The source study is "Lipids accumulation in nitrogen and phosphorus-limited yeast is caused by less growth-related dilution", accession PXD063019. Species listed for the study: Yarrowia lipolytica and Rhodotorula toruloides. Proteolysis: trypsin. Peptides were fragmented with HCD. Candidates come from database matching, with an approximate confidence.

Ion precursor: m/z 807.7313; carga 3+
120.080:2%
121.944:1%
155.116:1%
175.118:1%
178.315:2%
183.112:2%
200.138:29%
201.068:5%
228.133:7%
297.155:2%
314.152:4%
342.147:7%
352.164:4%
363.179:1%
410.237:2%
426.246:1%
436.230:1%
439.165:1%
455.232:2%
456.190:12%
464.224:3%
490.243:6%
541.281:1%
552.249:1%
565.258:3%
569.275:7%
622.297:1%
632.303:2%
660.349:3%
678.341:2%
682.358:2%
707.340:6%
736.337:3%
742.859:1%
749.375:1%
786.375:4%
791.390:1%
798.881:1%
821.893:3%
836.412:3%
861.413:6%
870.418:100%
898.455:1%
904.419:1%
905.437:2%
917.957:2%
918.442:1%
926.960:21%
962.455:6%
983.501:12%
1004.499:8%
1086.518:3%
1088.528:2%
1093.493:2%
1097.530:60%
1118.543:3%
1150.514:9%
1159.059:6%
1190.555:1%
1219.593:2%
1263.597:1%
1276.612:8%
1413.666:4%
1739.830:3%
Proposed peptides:
1. NIC[Nethylmaleimide]LIPASAHGTNPASAIMAGMR: 99%
Modified residues: N-ethylmaleimide on C3
Molecular formula: C102H169N31O31S3
Backbone bonds with an ion: 18 of 22
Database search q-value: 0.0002
Peak annotations: {"y1": 175.118, "a2": 200.138, "b2": 228.133, "IC[Nethylmaleimide]-CO internal": 314.152, "IC[Nethylmaleimide] internal": 342.147, "y3": 363.179, "b3-NH3": 439.165, "IC[Nethylmaleimide]L internal": 455.232, "b3": 456.190, "PASAH internal": 464.224, "a4": 541.281, "b4-NH3": 552.249, "y5": 565.258, "b4": 569.275, "y6": 678.341, "b5": 682.358, "y14²⁺": 707.340, "y15²⁺": 742.859, "y7": 749.375, "y16²⁺": 786.375, "y17²⁺": 821.893, "y8": 836.412, "y18-H2O²⁺": 861.413, "y18²⁺": 870.418, "y19-H2O²⁺": 917.957, "y19-NH3²⁺": 918.442, "y19²⁺": 926.960, "y20²⁺": 983.501, "y10": 1004.499, "y21-H2O²⁺": 1088.528, "y21²⁺": 1097.530, "y11": 1118.543, "y12": 1219.593, "y13": 1276.612, "y14": 1413.666, "y18": 1739.830}
Likely interfering peptide: FGFIGMGNMGLPM[Oxidation]AR/2 at m/z 807.88, with b3 352.164, y4 490.243, y6 660.349, y7 791.390, y8 905.437, y9 962.455, y10 1093.493, y11 1150.514, y12 1263.597